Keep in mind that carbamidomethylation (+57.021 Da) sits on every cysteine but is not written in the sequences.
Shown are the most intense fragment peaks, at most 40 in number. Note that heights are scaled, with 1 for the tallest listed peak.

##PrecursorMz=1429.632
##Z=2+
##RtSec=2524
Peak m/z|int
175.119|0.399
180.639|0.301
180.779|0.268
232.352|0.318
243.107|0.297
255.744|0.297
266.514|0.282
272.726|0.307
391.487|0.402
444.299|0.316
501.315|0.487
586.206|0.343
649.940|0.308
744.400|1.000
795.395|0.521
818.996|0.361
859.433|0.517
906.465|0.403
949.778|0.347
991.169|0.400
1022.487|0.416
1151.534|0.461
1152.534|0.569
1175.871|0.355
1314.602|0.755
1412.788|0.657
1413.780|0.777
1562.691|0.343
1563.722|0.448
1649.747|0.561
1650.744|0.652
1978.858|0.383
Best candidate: LMSELDENNYSTFYEYDNEGGLVR, highly likely
Modified residues: none | Calculated monoisotopic mass: 2857.2389 Da | Cleavages seen: 10 of 23 | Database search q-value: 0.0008 | Protein's organism: Flavobacterium johnsoniae | Observed mass: 2857.249 Da
Peak assignments: 744.40: y(7); 1314.60: y(11); 1650.74: y(14) iso1; 1152.53: y(10) iso1; 1649.75: y(14); 859.43: y(8); 501.32: y(5); 1151.53: y(10); 1022.49: y(9); 175.12: y(1); 1562.69: y(13); 444.30: y(4)

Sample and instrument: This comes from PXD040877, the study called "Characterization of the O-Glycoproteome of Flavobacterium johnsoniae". Organism of origin: Flavobacterium johnsoniae UW101. Experimental condition: strain: UW101; extract: SDS-PAGE gel bands, trypsin digest. Digestion: trypsin. The experiment used Orbitrap Fusion Lumos as its mass spectrometer.